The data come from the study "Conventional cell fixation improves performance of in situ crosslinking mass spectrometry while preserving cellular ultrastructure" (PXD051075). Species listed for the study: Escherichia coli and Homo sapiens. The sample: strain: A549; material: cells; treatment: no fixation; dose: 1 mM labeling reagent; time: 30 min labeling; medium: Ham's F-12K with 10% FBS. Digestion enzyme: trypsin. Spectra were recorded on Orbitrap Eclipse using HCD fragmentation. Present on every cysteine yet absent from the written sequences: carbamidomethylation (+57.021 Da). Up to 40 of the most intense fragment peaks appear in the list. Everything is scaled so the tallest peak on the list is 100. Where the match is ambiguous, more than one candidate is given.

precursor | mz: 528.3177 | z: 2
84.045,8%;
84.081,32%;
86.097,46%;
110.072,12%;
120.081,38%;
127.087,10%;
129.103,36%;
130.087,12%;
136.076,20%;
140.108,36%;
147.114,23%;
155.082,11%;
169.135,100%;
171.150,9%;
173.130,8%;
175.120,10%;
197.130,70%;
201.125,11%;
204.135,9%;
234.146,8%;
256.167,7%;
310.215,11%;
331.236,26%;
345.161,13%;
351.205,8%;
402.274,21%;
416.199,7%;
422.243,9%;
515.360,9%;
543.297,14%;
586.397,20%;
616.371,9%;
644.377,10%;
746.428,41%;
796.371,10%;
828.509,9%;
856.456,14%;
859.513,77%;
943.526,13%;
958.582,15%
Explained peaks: K-NH3 immonium 84.081 | L/I immonium 86.097 | y1-H2O+ 129.103 | y1-NH3+ 130.087 | y1+ 147.114 | a2+ 169.135 | b2+ 197.130 | internal AK(prop) 256.167 | b3+ 310.215 | y2+ 331.236 | internal LCA 345.161 | y3+ 402.274 | internal CALA 416.199 | y4+ 515.360 | y5+ 586.397 | y6+ 746.428 | y7+ 859.513 | y8+ 958.582
Rank 1: PVLCALAK(prop)K [highly likely]
PTMs: propionylation on K8
Calculated mass: 1054.6209 Da
Mass error: -0.0 ppm
Termini: one end was not made by the enzyme
Order not shown by the fragments: none